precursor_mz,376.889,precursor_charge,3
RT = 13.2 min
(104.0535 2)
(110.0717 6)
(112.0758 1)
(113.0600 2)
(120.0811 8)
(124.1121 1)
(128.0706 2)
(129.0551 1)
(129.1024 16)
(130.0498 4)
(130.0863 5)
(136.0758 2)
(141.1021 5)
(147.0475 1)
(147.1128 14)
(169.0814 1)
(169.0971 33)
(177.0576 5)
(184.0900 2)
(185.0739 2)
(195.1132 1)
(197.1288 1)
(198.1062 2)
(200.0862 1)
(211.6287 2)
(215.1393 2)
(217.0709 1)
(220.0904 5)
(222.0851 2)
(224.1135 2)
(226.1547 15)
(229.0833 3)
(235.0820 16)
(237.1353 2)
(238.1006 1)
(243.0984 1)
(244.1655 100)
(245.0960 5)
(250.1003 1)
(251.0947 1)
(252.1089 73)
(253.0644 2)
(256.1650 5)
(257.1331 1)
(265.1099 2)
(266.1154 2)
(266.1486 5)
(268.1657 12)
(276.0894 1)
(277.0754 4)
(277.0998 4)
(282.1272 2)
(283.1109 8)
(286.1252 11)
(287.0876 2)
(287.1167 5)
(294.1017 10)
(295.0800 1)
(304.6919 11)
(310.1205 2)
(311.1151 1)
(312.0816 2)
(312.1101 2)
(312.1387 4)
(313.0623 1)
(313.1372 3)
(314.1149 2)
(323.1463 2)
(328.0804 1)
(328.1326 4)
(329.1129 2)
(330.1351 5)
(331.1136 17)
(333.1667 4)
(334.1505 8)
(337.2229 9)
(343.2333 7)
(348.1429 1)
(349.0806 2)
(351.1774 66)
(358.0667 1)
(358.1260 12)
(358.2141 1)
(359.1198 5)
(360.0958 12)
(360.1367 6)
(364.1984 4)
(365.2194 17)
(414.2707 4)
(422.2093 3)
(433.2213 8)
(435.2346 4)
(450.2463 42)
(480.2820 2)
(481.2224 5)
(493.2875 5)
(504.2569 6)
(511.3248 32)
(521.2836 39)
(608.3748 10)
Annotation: 147.1128 y1, 244.1655 y2, 343.2333 y3, 414.2707 y4, 511.3248 y5, 256.1650 y5++, 608.3748 y6, 304.6919 y6++, 252.1089 b2, 351.1774 b3, 450.2463 b4, 521.2836 b5, 129.1024 y1-H2O, 130.0863 y1-NH3, 226.1547 y2-H2O, 235.0820 b2-NH3, 333.1667 b3-H2O, 334.1505 b3-NH3, 433.2213 b4-NH3, 504.2569 b5-NH3, 224.1135 a2, 493.2875 a5, 141.1021 int. AP-CO, 169.0971 int. AP, 195.1132 int. PP, 197.1288 int. VP, 237.1353 int. HV, 266.1486 int. APP, 268.1657 int. VAP, 365.2194 int. VAPP, 110.0717 H immonium
Best match: NHVVAPPAVPK [0.99]
Calculated monoisotopic mass: 1127.6451 Da | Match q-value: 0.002 | Source protein: GPI anchored protein, putative (AFUA_4G09600, Q4WPK6) | Residues whose order the peaks leave open: N1-H2

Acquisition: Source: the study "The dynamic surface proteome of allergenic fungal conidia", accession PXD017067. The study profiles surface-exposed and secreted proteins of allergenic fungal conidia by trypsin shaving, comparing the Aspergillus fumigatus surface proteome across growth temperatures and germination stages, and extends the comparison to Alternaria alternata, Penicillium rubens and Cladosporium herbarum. Enzymatic digestion was performed using trypsin. Data were collected on Q Exactive.